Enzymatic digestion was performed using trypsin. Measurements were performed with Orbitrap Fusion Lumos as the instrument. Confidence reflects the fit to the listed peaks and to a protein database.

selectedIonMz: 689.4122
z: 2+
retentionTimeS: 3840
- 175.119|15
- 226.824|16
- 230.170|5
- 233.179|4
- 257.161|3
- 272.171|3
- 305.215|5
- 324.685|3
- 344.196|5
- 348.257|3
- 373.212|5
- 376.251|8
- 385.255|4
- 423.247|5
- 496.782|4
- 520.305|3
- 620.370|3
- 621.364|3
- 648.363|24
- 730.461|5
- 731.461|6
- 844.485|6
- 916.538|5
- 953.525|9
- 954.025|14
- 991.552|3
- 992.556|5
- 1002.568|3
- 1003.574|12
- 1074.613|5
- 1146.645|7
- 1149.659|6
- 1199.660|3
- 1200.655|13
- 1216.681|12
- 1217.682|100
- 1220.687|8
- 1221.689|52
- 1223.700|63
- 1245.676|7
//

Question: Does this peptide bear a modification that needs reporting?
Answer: Yes, specifically a TMTpro tag on the N-terminus.

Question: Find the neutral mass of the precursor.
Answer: With 1.00728 as the proton mass, (m/z − 1.00728) × 2 = 1376.810 Da.

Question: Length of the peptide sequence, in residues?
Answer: A total of 10 residues.

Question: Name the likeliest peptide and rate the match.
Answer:
1. [TMTpro]-ASGQPVFLVR (confidence 99%)

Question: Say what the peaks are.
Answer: y1 (175.119); y2-NH3 (257.161); intact tag (305.215); a1 (348.257); b1 (376.251); b3 (520.305); a4 (620.370); b4 (648.363); y6 (730.461); b6 (844.485); b7 (991.552); y9 (1002.568)

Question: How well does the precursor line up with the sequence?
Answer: The calculated m/z equals 689.4123; accordingly, the error equals -0.2 ppm.

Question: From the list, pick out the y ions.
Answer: y1, y6 and y9.

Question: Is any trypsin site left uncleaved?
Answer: None present.